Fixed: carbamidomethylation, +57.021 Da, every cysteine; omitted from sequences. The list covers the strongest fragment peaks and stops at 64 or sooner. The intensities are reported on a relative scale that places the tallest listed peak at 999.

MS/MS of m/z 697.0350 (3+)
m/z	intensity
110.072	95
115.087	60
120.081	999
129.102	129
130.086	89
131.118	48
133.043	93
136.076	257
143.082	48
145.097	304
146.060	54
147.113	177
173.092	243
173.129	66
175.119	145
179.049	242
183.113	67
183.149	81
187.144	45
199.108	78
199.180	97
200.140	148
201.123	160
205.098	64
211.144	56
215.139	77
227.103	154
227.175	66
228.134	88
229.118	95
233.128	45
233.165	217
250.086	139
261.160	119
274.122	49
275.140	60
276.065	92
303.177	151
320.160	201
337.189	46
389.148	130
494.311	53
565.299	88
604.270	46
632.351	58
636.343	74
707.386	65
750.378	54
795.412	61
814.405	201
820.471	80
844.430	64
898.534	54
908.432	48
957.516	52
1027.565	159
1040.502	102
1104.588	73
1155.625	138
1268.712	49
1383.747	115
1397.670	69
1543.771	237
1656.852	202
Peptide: TAFLLCDIQETFRPHIK
Match probability: 0.99
Molecular formula: C95H149N25O26S | Calculated monoisotopic mass: 2088.0826 Da | Backbone bonds with an ion: 11 of 16 | From protein: Isochorismatase domain-containing protein 1 (LOC118280026, A0A9R0DIW2) | Location: 17-33 | Taxon: Spodoptera frugiperda | Precursor neutral mass: 2088.083 Da | Residues whose order the peaks leave open: T1-A2, T11-R13, P14-I16
Fragment assignments:
110.072	95	H immonium
115.087	60	unknown
120.081	999	F immonium
129.102	129	y1-18
130.086	89	y1-17
131.118	48	unknown
133.043	93	C(cam) immonium
136.076	257	unknown
143.082	48	unknown
145.097	304	a2
146.060	54	unknown
147.113	177	y1
173.092	243	b2
173.129	66	unknown
175.119	145	unknown
179.049	242	unknown
183.113	67	unknown
183.149	81	unknown
187.144	45	unknown
199.108	78	unknown
199.180	97	LL-28 internal
200.140	148	unknown
201.123	160	DI-28 internal
205.098	64	unknown
211.144	56	unknown
215.139	77	unknown
227.103	154	unknown
227.175	66	LL internal
228.134	88	unknown
229.118	95	DI internal
233.128	45	unknown
233.165	217	FL-28 internal
250.086	139	unknown
261.160	119	FL internal
274.122	49	LC internal
275.140	60	unknown
276.065	92	CD internal
303.177	151	unknown
320.160	201	b3
337.189	46	unknown
389.148	130	LCD internal
494.311	53	y4
565.299	88	unknown
604.270	46	unknown
632.351	58	unknown
636.343	74	unknown
707.386	65	unknown
750.378	54	unknown
795.412	61	unknown
814.405	201	unknown
820.471	80	unknown
844.430	64	unknown
898.534	54	y7
908.432	48	unknown
957.516	52	unknown
1027.565	159	y8
1040.502	102	unknown
1104.588	73	unknown
1155.625	138	y9
1268.712	49	y10
1383.747	115	y11
1397.670	69	unknown
1543.771	237	y12
1656.852	202	y13

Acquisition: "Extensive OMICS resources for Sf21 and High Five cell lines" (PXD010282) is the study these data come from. The study's record names Spodoptera frugiperda and Trichoplusia ni. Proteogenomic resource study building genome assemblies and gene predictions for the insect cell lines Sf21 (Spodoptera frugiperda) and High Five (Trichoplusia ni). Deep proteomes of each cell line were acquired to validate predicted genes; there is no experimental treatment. Experimental condition: strain: Sf21; material: cells; extract: tryptic peptides, high pH reversed-phase prefractionated; method: MaxQuant Andromeda peak list, HCD FTMS. Digest: trypsin. Note that fragments of known charge are reported as if singly charged.